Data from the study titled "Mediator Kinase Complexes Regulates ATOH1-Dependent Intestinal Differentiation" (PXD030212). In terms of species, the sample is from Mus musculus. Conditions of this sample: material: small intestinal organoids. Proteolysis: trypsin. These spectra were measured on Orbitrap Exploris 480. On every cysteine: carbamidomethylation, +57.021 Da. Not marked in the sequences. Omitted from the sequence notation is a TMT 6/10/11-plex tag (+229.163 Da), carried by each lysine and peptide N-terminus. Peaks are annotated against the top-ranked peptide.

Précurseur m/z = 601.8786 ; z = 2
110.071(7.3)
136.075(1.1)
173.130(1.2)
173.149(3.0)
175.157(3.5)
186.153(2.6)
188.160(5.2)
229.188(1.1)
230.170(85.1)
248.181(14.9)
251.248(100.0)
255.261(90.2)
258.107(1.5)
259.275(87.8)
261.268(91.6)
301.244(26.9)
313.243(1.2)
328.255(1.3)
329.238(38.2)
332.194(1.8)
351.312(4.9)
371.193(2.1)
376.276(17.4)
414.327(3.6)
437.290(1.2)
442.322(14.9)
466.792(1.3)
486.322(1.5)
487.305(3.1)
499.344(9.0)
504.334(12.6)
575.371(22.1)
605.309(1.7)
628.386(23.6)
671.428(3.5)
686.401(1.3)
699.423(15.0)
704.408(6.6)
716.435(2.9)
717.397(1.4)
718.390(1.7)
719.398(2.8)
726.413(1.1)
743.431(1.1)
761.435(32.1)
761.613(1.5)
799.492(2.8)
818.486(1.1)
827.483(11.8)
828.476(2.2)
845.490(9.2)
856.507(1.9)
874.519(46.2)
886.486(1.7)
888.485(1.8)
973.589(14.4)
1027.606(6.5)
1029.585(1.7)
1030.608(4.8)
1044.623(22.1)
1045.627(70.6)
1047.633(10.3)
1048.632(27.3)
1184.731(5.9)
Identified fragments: y1 = 376.276, y2 = 504.334, y3 = 575.371, y4 = 704.408, y5 = 761.435, y6 = 874.519, b1 = 329.238, b2 = 442.322, b3 = 499.344, b4 = 628.386, b5 = 699.423, b6 = 827.483, y2-H2O = 486.322, y2-NH3 = 487.305, y4-H2O = 686.401, y5-H2O = 743.431, y6-H2O = 856.507, a1 = 301.244, a2 = 414.327, a5 = 671.428, a6 = 799.492, internal-GEA = 258.107, internal-LGEA = 371.193, cleaved tag = 230.170
Likeliest peptide: VLGEAQK
How sure: 0.99
Other possibilities: none close
Mods: only the fixed ones | Formula: C48[13C]8H97N11[15N]2O15 | Theoretical neutral mass: 1201.7436 Da | Error: -0.8 ppm | Intensity explained: 38% | Protein match: Immunoglobulin G-binding protein A (spa, P38507) | Protein positions: 78-84 | Precursor neutral mass: 1201.743 Da | Order taken from the database: none